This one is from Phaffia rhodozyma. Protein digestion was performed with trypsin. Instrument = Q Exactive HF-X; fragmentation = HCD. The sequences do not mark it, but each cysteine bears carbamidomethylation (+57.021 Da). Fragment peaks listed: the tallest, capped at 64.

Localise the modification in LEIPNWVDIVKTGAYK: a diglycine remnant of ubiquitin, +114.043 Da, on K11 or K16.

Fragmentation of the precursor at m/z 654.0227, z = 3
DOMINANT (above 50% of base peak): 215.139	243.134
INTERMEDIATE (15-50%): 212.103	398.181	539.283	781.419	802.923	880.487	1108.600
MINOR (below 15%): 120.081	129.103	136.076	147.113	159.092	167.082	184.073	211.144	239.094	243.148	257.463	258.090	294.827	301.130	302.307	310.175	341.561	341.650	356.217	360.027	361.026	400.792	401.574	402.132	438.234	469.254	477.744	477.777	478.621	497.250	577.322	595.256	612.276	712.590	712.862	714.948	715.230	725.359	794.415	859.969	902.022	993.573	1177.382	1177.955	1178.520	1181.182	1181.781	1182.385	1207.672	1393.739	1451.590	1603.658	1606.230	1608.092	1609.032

y2 at 310.175, y4 at 438.234 and y5 at 539.283 can be matched with the modification on K11, but not with it on K16. K11 is the site: LEIPNWVDIVK[GG]TGAYK.

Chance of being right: 99%
Ions assigned: 147.11 is y1, 310.18 is y2, 438.23 is y4, 539.28 is y5, 781.42 is y6, 880.49 is y7, 993.57 is y8, 1108.60 is y9, 1207.67 is y10, 1393.74 is y11, 802.92 is y13++, 243.13 is b2, 356.22 is b3, 129.10 is y1-H2O, 794.42 is y13-NH3++, 215.14 is a2, 211.14 is IP internal, 212.10 is PN internal, 301.13 is NW internal, 398.18 is PNW internal, 497.25 is PNWV internal, 612.28 is PNWVD internal, 725.36 is PNWVDI internal, 136.08 is Y immonium, 159.09 is W immonium